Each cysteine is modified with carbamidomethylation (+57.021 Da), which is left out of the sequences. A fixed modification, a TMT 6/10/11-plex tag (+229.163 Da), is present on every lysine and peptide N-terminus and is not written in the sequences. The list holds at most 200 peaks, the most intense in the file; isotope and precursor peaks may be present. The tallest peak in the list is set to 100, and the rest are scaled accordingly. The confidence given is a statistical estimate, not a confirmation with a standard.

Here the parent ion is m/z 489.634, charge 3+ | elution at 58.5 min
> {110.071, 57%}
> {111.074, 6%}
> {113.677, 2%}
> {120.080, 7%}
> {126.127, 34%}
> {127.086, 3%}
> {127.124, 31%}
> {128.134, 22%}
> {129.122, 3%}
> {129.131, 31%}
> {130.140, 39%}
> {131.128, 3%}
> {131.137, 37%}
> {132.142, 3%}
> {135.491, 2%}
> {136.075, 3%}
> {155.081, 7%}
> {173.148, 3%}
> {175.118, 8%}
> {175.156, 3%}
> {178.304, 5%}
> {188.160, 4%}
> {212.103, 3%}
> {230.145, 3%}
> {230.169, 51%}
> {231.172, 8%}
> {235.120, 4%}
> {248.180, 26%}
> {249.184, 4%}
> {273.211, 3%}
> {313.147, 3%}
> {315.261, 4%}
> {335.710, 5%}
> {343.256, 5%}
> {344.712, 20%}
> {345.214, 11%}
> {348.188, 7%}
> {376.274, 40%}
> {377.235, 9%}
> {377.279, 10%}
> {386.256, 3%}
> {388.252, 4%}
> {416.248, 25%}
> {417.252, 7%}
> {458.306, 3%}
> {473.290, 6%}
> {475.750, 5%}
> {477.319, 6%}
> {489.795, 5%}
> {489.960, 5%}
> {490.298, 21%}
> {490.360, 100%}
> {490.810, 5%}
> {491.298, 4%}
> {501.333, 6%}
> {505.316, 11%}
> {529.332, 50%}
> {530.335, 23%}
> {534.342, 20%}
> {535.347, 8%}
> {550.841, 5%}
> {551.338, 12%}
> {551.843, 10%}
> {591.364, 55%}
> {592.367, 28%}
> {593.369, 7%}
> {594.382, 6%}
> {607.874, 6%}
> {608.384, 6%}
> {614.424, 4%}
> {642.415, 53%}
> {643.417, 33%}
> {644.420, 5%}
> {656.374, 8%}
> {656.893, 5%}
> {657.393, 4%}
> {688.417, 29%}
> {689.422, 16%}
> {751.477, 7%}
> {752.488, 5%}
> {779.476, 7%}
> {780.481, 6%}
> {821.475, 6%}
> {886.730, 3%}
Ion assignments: 376.274 = y1 +K, 477.319 = y2 +T, 534.342 = y3 +G, 591.364 = y4 +G, 688.417 = y5 +P, 344.712 = y5^2, 416.248 = b1 +W, 529.332 = b2 +L, 642.415 = b3 +L, 779.476 = b4 +H, 335.710 = y5-H2O^2, 388.252 = a1, 501.333 = a2, 614.424 = a3, 751.477 = a4, 127.086 = PG-CO internal, 155.081 = PG internal, 212.103 = PGG internal, 235.120 = HP internal, 313.147 = PGGT internal, 110.071 = Imm-H, 230.169 = tag ion, 126.127 = reporter, 127.124 = reporter, 128.134 = reporter, 129.131 = reporter, 130.140 = reporter, 131.137 = reporter, 111.074 = Imm-H+i, 132.142 = reporter+i, 231.172 = tag ion+i, 345.214 = y5^2+i, 377.279 = y1+i, 417.252 = b1+i, 530.335 = b2+i, 535.347 = y3+i, 592.367 = y4+i, 593.369 = y4+2i, 643.417 = b3+i, 644.420 = b3+2i, 689.422 = y5+i, 780.481 = b4+i
Proposed peptide: WLLHPGGTK (99%)
Modifications: only the fixed ones
Formula: C64[13C]8H113N15[15N]2O15
Matched intensity: 70%
Cleavages seen: 8 of 8
Observed mass: 1465.880 Da
Residues the ladder does not order: none

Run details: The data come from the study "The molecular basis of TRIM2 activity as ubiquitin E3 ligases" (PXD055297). The study covers Homo sapiens and Mus musculus. Proteins were subjected to digestion with trypsin. Method used for fragmentation: HCD.